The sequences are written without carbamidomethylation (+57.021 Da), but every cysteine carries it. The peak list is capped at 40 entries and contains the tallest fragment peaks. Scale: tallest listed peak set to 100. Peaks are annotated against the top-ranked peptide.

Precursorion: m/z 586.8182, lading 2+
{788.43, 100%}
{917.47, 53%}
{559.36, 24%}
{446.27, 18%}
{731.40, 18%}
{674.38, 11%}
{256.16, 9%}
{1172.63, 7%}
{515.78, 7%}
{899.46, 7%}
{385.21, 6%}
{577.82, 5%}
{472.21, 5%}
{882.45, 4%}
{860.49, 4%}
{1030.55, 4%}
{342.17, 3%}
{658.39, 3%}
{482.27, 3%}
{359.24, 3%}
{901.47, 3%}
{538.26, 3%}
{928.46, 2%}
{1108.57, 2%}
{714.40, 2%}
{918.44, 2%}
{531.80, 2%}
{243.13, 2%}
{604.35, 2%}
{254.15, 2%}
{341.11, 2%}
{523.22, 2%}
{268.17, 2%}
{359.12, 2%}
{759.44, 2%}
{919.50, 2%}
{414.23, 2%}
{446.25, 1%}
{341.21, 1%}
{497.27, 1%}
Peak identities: 256.16 -> b3 | 359.12 -> EGGD internal | 359.24 -> y3 | 385.21 -> b4 | 446.27 -> y4 | 515.78 -> y10++ | 559.36 -> y5 | 577.82 -> precursor-H2O++ | 674.38 -> y6 | 731.40 -> y7 | 788.43 -> y8 | 899.46 -> y9-H2O | 917.47 -> y9 | 1030.55 -> y10 | 1172.63 -> precursor
First choice: AALEGGDLSLAR
How sure: very strong, 99%
Modifications: none; Formula: C49H85N15O18; Theoretical neutral mass: 1171.6197 Da; Precursor mass error: +1.8 ppm; Intensity explained: 82%; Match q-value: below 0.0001

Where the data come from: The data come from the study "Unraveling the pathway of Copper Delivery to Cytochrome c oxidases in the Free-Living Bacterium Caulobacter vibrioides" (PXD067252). Sample: Caulobacter vibrioides NA1000. Recorded for this sample: strain: NA1000; material: whole cells. The digest was prepared with trypsin. Run on timsTOF Pro.